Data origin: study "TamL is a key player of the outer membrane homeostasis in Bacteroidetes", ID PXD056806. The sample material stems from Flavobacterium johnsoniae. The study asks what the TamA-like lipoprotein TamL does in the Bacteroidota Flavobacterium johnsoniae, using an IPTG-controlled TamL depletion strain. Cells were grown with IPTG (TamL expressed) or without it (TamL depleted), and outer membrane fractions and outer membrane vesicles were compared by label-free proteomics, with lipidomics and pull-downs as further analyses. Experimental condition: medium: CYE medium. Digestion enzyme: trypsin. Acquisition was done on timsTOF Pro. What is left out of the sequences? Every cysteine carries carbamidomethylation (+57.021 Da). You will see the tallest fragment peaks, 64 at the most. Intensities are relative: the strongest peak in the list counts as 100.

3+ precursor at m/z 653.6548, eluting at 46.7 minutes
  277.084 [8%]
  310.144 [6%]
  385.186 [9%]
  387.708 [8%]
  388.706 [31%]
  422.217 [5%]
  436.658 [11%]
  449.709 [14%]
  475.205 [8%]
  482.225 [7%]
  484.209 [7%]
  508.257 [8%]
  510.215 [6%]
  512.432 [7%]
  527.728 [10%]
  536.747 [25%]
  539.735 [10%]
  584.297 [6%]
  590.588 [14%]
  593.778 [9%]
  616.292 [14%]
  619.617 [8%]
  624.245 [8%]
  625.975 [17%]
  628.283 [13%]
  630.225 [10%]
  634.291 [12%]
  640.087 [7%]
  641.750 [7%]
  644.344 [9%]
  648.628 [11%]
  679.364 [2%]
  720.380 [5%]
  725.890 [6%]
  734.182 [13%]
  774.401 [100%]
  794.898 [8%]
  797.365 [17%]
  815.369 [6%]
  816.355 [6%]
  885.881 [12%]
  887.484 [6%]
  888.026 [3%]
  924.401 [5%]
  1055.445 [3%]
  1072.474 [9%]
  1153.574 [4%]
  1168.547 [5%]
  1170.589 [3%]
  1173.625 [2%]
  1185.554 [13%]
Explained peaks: {"774.401": "y_7", "387.708": "y_7²⁺", "887.484": "y_8", "815.369": "b_7", "1072.474": "b_9", "1185.554": "b_10", "634.291": "b_6-H2O", "797.365": "b_7-H2O", "1055.445": "b_9-NH3", "527.728": "b_9-H2O²⁺", "422.217": "internal GNHI"}
Proposed peptide: ETGNHIYEQIPSNLDTK
Estimated confidence: tentative, 60%
Other contenders: another sequence or form (tentative, 40%)